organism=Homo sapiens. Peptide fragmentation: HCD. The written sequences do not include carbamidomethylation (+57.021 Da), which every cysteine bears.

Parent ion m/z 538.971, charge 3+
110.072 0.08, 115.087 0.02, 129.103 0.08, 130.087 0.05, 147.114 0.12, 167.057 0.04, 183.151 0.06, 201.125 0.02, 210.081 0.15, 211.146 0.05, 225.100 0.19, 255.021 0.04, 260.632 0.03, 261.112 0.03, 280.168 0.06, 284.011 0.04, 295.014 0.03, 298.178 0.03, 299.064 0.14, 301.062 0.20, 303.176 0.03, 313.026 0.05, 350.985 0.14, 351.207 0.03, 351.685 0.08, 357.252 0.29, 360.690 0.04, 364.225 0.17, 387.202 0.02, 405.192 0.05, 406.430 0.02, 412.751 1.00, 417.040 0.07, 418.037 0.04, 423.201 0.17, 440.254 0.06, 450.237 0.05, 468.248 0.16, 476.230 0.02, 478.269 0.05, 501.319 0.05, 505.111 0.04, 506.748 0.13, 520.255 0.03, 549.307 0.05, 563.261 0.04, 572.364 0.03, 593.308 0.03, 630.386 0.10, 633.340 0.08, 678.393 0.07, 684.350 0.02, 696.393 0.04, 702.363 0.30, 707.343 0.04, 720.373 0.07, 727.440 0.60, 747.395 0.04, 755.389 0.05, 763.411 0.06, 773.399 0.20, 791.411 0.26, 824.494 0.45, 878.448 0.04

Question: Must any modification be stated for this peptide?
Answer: No modifications to list.

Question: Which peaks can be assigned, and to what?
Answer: Imm-H = 110.072, y1-H2O = 129.103, y1-NH3 = 130.087, y1 = 147.114, int PL-CO = 183.151, int LS = 201.125, int PL = 211.146, b2 = 225.100, b5++ = 260.632, int PLS-H2O = 280.168, int PLS = 298.178, b7-H2O++ = 351.685, y3 = 357.252, b7++ = 360.690, y7++ = 364.225, b8-H2O++ = 387.202, b4-H2O = 405.192, y8++ = 412.751, b4 = 423.201, int PPSSV = 468.248, b5 = 520.255, y6 = 630.386, b6 = 633.340, b7-H2O = 702.363, b7 = 720.373, y7 = 727.440, a8 = 763.411, b8-H2O = 773.399, b8 = 791.411, y8 = 824.494

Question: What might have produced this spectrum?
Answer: SHPTPLSAPPSSVPLK
Confidence: firm, 99%

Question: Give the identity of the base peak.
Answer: What appears at m/z 412.751 is y8++, namely the last 8 residues (PPSSVPLK), charge 2+.